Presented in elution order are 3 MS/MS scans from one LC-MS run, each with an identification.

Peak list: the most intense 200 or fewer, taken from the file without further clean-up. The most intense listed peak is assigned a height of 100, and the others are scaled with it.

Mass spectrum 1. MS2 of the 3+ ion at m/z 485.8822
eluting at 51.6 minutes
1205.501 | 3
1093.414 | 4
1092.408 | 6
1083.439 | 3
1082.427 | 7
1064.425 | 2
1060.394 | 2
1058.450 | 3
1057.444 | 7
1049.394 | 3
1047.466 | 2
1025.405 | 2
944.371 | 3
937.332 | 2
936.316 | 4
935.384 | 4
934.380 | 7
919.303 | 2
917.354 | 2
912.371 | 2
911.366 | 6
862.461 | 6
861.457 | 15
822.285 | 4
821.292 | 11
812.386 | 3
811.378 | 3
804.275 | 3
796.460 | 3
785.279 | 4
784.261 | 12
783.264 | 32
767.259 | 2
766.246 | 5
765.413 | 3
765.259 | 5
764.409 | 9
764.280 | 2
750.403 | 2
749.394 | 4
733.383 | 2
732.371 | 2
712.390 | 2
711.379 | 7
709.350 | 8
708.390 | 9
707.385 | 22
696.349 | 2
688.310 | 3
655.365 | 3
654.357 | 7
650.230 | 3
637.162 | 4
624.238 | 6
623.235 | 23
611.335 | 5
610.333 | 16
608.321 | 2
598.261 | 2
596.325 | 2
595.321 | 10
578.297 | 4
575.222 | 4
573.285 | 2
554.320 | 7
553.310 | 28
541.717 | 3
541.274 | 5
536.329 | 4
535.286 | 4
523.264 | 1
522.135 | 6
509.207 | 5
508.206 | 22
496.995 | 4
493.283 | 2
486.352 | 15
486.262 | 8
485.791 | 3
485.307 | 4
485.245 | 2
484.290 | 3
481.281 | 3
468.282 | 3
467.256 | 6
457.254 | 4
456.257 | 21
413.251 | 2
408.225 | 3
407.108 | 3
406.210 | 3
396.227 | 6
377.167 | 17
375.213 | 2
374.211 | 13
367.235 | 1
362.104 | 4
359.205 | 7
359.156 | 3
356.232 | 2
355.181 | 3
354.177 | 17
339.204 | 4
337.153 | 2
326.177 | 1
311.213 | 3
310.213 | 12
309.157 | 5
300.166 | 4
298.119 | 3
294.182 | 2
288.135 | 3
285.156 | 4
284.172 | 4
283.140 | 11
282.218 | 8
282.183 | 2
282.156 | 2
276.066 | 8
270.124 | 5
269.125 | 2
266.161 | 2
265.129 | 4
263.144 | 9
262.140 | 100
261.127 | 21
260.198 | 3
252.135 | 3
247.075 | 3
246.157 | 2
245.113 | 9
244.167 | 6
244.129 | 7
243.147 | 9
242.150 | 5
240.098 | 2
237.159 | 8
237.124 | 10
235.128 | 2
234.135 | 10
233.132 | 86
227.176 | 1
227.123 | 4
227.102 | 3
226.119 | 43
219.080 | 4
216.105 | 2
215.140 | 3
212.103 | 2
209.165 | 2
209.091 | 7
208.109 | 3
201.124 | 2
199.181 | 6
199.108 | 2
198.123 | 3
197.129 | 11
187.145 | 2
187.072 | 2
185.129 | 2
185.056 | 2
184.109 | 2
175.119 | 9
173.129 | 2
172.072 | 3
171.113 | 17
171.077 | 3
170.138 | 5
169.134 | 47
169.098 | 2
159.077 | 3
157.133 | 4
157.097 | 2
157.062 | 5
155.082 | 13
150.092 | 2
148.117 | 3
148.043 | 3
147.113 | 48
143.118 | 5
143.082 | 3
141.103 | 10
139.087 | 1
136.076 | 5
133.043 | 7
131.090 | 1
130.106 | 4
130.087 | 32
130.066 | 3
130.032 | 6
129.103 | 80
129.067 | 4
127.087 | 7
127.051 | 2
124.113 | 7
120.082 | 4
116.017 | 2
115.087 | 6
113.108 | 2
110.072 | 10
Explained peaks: [(147.113, "y1 +K"), (262.140, "y2 +D"), (377.167, "y3 +D"), (508.206, "y4 +M"), (623.235, "y5 +D"), (783.264, "y6 +C(cam)"), (911.366, "y7 +K"), (1025.405, "y8 +N"), (1082.427, "y9 +G"), (541.717, "y9(2+)"), (598.261, "y10(2+) +L"), (261.127, "b2 +M(ox)L"), (374.211, "b3 +L"), (129.103, "y1-18"), (130.087, "y1-17"), (244.129, "y2-18"), (245.113, "y2-17"), (359.156, "y3-18"), (765.259, "y6-18"), (766.246, "y6-17"), (1064.425, "y9-18"), (197.129, "b2-64"), (310.213, "b3-64"), (367.235, "b4-64"), (481.281, "b5-64"), (233.132, "a2"), (285.156, "LGN internal"), (300.166, "GNK internal"), (362.104, "DMD internal"), (407.108, "C(cam)DM internal"), (413.251, "LGNK internal"), (522.135, "C(cam)DMD internal"), (133.043, "imm. C(cam)"), (131.090, "y1-17 isotope"), (148.117, "y1 isotope"), (234.135, "a2 isotope"), (263.144, "y2 isotope"), (311.213, "b3-64 isotope"), (375.213, "b3 isotope"), (509.207, "y4 isotope"), (624.238, "y5 isotope"), (784.261, "y6 isotope"), (912.371, "y7 isotope"), (1083.439, "y9 isotope")]
What it could be: {"M(ox)LLGNKC(cam)DMDDK": 0.99}
Calculated monoisotopic mass: 1454.6204 Da | Cleavages seen: 10 of 11

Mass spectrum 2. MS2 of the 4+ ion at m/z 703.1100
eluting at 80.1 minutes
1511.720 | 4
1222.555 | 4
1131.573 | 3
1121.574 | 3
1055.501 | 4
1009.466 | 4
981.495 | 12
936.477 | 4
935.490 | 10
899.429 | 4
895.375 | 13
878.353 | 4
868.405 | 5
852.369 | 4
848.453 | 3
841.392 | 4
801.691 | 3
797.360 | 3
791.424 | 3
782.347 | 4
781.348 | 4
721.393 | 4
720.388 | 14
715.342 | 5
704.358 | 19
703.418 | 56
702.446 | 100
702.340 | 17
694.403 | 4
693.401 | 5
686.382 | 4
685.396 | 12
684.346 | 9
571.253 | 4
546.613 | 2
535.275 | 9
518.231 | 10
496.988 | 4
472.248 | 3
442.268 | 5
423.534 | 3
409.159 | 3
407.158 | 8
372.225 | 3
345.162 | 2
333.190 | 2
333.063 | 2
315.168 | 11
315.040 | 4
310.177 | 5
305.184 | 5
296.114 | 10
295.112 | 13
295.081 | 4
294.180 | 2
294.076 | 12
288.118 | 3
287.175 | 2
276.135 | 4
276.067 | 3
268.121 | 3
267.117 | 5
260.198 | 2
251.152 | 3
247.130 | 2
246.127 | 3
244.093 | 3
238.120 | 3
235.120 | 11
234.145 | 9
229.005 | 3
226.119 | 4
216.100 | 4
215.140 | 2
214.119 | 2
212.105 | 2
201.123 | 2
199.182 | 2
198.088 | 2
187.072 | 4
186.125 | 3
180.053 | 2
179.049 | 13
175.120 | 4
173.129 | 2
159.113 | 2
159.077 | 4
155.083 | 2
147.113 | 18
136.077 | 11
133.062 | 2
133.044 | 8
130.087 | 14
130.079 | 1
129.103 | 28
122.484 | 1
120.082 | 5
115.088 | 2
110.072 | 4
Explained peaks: [(147.113, "y1 +K"), (234.145, "y2 +S"), (305.184, "y3 +A"), (535.275, "y5 +TE"), (720.388, "y7 +GK"), (791.424, "y8 +A"), (848.453, "y9 +G"), (935.490, "y10 +S"), (685.396, "b5"), (981.495, "b17(2+)"), (129.103, "y1-18"), (130.087, "y1-17"), (287.175, "y3-18"), (198.088, "SGA-18 internal"), (216.100, "SGA internal"), (288.118, "EAS internal"), (133.044, "imm. C(cam)"), (721.393, "y7 isotope")]
What it could be: {"(ac)-AMKRRSKDTC(cam)IVISGESGAGKTEASK": 0.90}
Calculated monoisotopic mass: 2808.4222 Da | Cleavages seen: 9 of 25

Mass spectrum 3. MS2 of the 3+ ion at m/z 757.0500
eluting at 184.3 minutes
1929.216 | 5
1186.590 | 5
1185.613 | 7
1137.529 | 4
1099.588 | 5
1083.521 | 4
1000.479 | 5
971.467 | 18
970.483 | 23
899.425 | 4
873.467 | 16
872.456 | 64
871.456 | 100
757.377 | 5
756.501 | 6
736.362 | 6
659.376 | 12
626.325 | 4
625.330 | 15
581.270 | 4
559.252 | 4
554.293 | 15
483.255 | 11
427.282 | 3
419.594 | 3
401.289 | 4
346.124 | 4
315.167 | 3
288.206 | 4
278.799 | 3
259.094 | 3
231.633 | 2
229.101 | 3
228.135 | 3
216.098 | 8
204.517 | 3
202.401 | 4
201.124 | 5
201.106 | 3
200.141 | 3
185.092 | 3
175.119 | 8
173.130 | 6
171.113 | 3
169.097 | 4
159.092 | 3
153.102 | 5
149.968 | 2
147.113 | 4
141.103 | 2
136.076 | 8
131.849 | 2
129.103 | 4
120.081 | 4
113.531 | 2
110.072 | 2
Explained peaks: [(175.119, "y1 +R"), (288.206, "y2 +L"), (401.289, "y3 +L"), (659.376, "y5 +EE"), (871.456, "y7 +PD"), (1185.613, "y10 +SQV"), (169.097, "b2 +PA"), (483.255, "b6"), (554.293, "b7 +A"), (625.330, "b8 +A"), (1083.521, "b12"), (141.103, "a2"), (173.130, "LS-28 internal"), (200.141, "QV-28 internal"), (201.124, "LS internal"), (216.098, "SQ internal"), (228.135, "QV internal"), (259.094, "EE internal"), (315.167, "SQV internal"), (346.124, "SEE internal"), (872.456, "y7 isotope")]
What it could be: {"PAATAAAASEELSQVPDEELLR isolated at M+1": 0.85}
Calculated monoisotopic mass: 2267.1281 Da | Cleavages seen: 10 of 21

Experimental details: The sample was obtained from Homo sapiens. Conditions of this sample: strain: HEK293T; material: cells; method: Q Exactive, data-dependent MS/MS. The enzyme used for digestion was trypsin. The peptide ions were fragmented by HCD.